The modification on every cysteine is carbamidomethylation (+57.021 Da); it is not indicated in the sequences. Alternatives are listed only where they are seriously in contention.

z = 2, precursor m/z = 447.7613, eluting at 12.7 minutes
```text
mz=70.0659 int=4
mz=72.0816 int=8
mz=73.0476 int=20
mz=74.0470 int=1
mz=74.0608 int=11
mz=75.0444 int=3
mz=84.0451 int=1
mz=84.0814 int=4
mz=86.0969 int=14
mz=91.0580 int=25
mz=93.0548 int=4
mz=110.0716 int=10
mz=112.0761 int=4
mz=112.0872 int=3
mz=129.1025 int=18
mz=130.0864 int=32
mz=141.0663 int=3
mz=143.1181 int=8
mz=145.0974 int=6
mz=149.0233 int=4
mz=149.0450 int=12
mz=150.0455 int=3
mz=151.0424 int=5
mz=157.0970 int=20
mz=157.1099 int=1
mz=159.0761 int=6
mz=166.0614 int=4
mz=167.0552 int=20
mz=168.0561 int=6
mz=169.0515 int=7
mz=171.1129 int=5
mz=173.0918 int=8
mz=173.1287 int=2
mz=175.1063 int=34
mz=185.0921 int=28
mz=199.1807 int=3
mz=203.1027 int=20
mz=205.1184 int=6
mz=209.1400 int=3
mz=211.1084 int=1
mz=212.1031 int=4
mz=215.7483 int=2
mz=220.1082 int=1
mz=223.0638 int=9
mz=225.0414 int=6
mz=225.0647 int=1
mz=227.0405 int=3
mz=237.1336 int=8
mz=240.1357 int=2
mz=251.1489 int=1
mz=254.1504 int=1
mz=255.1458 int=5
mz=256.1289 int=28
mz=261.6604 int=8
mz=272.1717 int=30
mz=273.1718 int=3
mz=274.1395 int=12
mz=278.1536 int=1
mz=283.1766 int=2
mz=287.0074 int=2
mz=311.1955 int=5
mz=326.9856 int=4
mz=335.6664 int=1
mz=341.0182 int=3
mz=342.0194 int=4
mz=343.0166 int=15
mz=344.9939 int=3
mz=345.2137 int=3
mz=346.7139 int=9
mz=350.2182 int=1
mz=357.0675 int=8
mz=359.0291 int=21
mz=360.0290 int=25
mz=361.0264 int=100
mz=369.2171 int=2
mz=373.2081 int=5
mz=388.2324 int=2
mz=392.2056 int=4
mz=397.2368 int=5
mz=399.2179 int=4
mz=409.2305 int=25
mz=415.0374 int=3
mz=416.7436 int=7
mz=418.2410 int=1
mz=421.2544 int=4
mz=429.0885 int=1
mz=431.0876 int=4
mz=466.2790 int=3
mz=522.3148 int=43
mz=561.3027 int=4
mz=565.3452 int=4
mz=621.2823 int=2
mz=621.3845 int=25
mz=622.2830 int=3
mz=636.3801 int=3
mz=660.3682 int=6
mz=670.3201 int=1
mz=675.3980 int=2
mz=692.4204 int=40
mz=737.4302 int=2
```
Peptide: TTAVLHPR, high
Molecular formula: C39H67N13O11; Calculated monoisotopic mass: 893.5083 Da; Precursor mass error: -0.3 ppm; Intensity explained: 46%; Bond coverage: 6 of 7; Measured neutral mass: 893.508 Da; Order not shown by the fragments: P7-R8
Matched peaks: 70.07 (immonium P), 72.08 (immonium V), 74.06 (a1), 86.10 (immonium L/I), 110.07 (immonium H), 112.09 (immonium R-NH3), 143.12 (internal AV-CO), 145.10 (internal TA-CO), 157.11 (y1-H2O), 171.11 (internal AV), 173.09 (internal TA), 175.11 (a2), 185.09 (b2-H2O), 203.10 (b2), 251.15 (internal LH), 255.15 (y2-NH3), 256.13 (b3-H2O), 261.66 (y4^2), 272.17 (y2), 274.14 (b3), 311.20 (y5^2), 345.21 (a4), 346.71 (y6^2), 350.22 (internal VLH), 373.21 (b4), 388.23 (y7-H2O^2), 392.21 (y3-NH3), 397.24 (y7^2), 409.23 (y3), 421.25 (internal AVLH), 522.31 (y4), 621.38 (y5), 675.40 (y6-NH3), 692.42 (y6)

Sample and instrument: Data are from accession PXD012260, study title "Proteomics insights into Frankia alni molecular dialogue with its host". The sample material stems from Frankia alni ACN14a. Proteolytic enzyme: trypsin. Run on Q Exactive.